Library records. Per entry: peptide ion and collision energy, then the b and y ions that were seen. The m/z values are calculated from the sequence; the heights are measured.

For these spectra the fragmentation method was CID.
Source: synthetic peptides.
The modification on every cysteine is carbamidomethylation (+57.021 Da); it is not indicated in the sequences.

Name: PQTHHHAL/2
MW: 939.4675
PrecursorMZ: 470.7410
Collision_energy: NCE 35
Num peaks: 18
203.139 3 y2+
226.119 15 b2+
239.132 2 y4++
301.146 1 b5++
307.662 2 y5++
327.166 5 b3+
340.198 23 y3+
358.185 4 y6++
369.675 42 b6++
405.194 100 b7++
422.215 7 y7++
464.225 19 b4+
477.257 5 y4+
601.284 14 b5+
614.316 7 y5+
715.363 20 y6+
738.343 8 b6+
809.380 2 b7+

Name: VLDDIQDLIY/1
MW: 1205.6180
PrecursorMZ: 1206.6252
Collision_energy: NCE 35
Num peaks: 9
443.214 2 b4+
556.298 5 b5+
651.335 3 y5+
684.356 9 b6+
764.419 1 y6+
799.383 12 b7+
879.446 3 y7+
912.467 51 b8+
1025.551 100 b9+

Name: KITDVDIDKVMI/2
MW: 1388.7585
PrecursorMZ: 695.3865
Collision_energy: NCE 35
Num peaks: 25
263.142 4 y2+
343.234 2 b3+
362.211 1 y3+
417.225 1 y7++
450.737 2 b8++
458.261 8 b4+
466.760 2 y8++
490.306 5 y4+
514.785 2 b9++
557.329 5 b5+
564.319 31 b10++
605.333 6 y5+
629.839 100 b11++
631.339 4 y11++
672.356 25 b6+
718.417 3 y6+
785.440 6 b7+
833.444 4 y7+
900.467 7 b8+
932.512 5 y8+
1028.562 6 b9+
1047.539 2 y9+
1127.631 7 b10+
1148.587 4 y10+
1261.671 2 y11+

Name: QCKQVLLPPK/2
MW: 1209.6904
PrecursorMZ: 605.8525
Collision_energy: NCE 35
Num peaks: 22
244.166 11 y2+
289.096 4 b2+
341.218 100 y3+
379.205 4 b6++
417.191 4 b3+
435.747 4 b7++
454.302 12 y4+
461.808 9 y8++
484.273 16 b8++
532.800 41 b9++
541.823 55 y9++
545.250 9 b4+
567.386 12 y5+
644.318 4 b5+
666.455 7 y6+
757.403 5 b6+
794.513 14 y7+
870.487 23 b7+
922.608 9 y8+
967.539 16 b8+
1064.592 12 b9+
1082.639 27 y9+

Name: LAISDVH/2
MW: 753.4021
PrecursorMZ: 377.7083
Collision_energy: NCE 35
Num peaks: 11
156.077 2 y1+
185.128 40 b2+
255.145 9 y2+
285.648 11 y5++
298.213 9 b3+
370.172 3 y3+
385.245 1 b4+
457.204 29 y4+
500.271 6 b5+
570.288 100 y5+
641.325 9 y6+

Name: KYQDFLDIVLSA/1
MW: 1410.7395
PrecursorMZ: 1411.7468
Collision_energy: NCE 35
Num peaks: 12
535.251 5 b4+
617.350 1 y6+
682.320 4 b5+
795.404 17 b6+
877.503 3 y8+
910.430 32 b7+
992.530 1 y9+
1023.515 48 b8+
1120.589 1 y10+
1122.583 98 b9+
1235.667 100 b10+
1322.699 69 b11+

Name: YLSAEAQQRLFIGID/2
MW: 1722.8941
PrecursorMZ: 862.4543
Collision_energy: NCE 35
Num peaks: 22
417.234 10 y4+
564.303 10 y5+
645.346 10 y11++
654.341 26 b11++
677.387 5 y6+
680.865 5 y12++
710.883 26 b12++
724.381 17 y13++
739.394 57 b13++
763.362 7 b7+
780.923 7 y14++
795.936 100 b14++
833.488 12 y7+
891.421 5 b8+
961.547 5 y8+
1047.522 7 b9+
1089.605 2 y9+
1160.642 17 y10+
1307.674 24 b11+
1420.758 14 b12+
1447.754 7 y13+
1477.780 2 b13+

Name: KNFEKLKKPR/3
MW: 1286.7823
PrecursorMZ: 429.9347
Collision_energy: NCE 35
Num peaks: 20
175.119 3 y1+
264.684 4 y4++
272.172 8 y2+
321.227 12 y5++
380.721 3 b6++
385.274 24 y6++
400.267 17 y3+
444.769 4 b7++
449.795 6 y7++
508.816 2 b8++
519.256 4 b4+
523.329 47 y8++
528.362 14 y4+
557.343 2 b9++
580.351 100 y9++
641.446 6 y5+
647.351 3 b5+
760.435 3 b6+
769.541 2 y6+
888.530 2 b7+

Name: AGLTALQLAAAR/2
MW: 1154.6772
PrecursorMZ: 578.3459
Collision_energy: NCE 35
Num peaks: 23
175.119 9 y1+
242.150 5 b3+
246.156 24 y2+
315.190 2 y6++
317.193 100 y3+
343.198 13 b4+
371.732 2 y7++
388.230 63 y4+
414.235 25 b5+
457.775 11 y9++
501.314 43 y5+
514.317 12 y10++
527.319 32 b6+
542.827 2 y11++
629.373 69 y6+
655.377 22 b7+
742.457 71 y7+
768.461 40 b8+
813.494 41 y8+
839.499 88 b9+
910.536 29 b10+
914.542 28 y9+
981.573 18 b11+

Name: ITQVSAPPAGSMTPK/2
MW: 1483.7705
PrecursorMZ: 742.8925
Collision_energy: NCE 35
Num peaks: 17
244.166 1 y2+
343.198 4 b3+
345.213 1 y3+
442.266 6 b4+
443.229 2 y9++
529.298 3 b5+
600.335 30 b6+
620.307 2 y6+
635.827 8 y13++
686.350 2 y14++
788.397 2 y8+
885.450 100 y9+
956.487 16 y10+
1043.519 26 y11+
1140.572 1 b12+
1142.587 6 y12+
1241.620 3 b13+

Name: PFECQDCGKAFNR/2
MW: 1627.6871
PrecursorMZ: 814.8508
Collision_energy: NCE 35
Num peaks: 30
245.128 7 b2+
289.162 8 y2+
346.696 1 y6++
374.171 11 b3+
426.711 2 y7++
436.230 23 y3+
484.224 2 y8++
507.267 54 y4+
534.202 8 b4+
548.254 4 y9++
597.239 1 b10++
628.269 32 y10++
635.362 9 y5+
662.260 10 b5+
692.384 67 y6+
727.795 2 b12++
766.324 35 y12++
777.287 74 b6+
852.414 100 y7+
937.318 4 b7+
967.441 43 y8+
994.339 2 b8+
1095.500 21 y9+
1122.434 31 b9+
1193.471 19 b10+
1255.531 40 y10+
1340.540 12 b11+
1384.573 15 y11+
1454.583 7 b12+
1531.642 3 y12+

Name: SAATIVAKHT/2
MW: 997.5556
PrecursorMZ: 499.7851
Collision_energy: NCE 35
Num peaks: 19
159.076 13 b2+
230.114 13 b3+
257.124 32 y2+
331.161 29 b4+
334.708 10 y6++
371.727 5 b8++
385.219 46 y3+
420.751 100 y8++
440.256 83 b9++
444.245 27 b5+
456.257 63 y4+
543.314 13 b6+
555.325 98 y5+
614.351 10 b7+
668.409 50 y6+
742.446 7 b8+
769.457 32 y7+
840.494 17 y8+
879.505 15 b9+

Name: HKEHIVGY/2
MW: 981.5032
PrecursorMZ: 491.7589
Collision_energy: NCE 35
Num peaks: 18
182.081 15 y1+
239.103 13 y2+
266.161 5 b2+
323.177 8 b5++
338.171 13 y3+
359.182 51 y6++
372.711 100 b6++
395.204 2 b3+
401.222 35 b7++
423.229 2 y7++
451.255 4 y4+
532.263 5 b4+
588.314 3 y5+
645.347 25 b5+
717.357 6 y6+
744.415 14 b6+
801.437 7 b7+
845.452 6 y7+

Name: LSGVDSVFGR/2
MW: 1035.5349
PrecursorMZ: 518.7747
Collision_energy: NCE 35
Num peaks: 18
201.123 13 b2+
232.140 6 y2+
258.145 4 b3+
340.672 2 y6++
357.213 17 b4+
379.209 25 y3+
418.717 2 y8++
462.233 4 y9++
472.240 15 b5+
478.277 12 y4+
559.272 3 b6+
565.309 31 y5+
658.341 6 b7+
680.336 100 y6+
779.405 9 y7+
805.409 2 b8+
836.426 62 y8+
923.458 19 y9+